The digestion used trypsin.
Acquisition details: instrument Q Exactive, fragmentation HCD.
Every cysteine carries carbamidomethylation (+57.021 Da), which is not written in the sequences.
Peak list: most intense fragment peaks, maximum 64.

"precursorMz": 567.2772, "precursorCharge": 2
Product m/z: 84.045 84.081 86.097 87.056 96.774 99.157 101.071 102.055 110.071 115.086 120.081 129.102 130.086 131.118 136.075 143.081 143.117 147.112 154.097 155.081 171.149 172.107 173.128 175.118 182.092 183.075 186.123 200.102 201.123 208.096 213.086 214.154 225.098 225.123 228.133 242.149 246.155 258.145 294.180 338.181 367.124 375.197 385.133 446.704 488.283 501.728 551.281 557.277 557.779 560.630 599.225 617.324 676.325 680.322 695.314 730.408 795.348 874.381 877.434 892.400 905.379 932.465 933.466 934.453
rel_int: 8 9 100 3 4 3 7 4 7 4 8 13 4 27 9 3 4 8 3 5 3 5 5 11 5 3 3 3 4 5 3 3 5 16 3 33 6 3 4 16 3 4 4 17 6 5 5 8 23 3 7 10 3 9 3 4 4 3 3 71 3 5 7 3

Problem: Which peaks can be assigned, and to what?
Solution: 147.112: y1, 294.180: y2, 551.281: y5, 680.322: y6, 795.348: y7, 892.400: y8, 446.704: y8++, 242.149: b2, 129.102: y1-H2O, 130.086: y1-NH3, 501.728: y9-H2O++, 225.123: b2-NH3, 214.154: a2, 213.086: int. PD, 599.225: int. PDEGAE, 84.045: imm. E-H2O, 84.081: imm. K-NH3, 86.097: imm. L/I, 101.071: imm. Q, 102.055: imm. E, 120.081: imm. F

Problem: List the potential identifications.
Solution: IQPDEGAEFK
Conf.: very strong, 99%
Other candidates: nothing close

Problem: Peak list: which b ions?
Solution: b2.

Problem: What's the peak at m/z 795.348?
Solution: The signal at m/z 795.348 corresponds to y7, namely the last 7 residues (DEGAEFK), charge 1+.